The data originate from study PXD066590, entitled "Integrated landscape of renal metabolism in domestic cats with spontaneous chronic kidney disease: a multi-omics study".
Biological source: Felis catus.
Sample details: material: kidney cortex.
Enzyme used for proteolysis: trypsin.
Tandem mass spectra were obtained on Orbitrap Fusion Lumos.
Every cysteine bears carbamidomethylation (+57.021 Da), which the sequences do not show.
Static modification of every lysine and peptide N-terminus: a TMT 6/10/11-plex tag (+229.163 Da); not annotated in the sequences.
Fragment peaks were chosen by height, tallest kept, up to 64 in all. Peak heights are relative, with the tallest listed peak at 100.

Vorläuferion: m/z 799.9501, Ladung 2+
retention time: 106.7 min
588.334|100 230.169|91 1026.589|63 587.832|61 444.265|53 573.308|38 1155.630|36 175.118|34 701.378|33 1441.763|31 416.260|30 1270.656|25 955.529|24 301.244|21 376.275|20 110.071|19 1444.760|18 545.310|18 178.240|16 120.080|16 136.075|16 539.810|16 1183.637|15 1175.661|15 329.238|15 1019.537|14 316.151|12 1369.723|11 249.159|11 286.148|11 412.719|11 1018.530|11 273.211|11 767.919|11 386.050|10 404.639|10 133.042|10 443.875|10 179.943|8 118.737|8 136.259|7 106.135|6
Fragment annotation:
y1	175.118
whole tag	230.169
y2-NH3	286.148
a1	301.244
b1	329.238
y3	416.260
b2	444.265
y4	545.310
b3	573.308
b7	955.529
y9	1026.589
y10	1155.630
b9	1183.637
y11	1270.656
Interpretation: VDEPATLVELQR
Certainty: almost certain
Molecular formula: C67[13C]4H120N17[15N]O23
Monoisotopic mass: 1597.8878 Da
Precursor mass error: -1.4 ppm
Matched intensity: 48%
Bond coverage: 7 of 11
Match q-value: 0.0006
From protein: ATP synthase mitochondrial F1 complex assembly factor 2 (ATPAF2, A0ABI8ADU1)
Taxon: Felis catus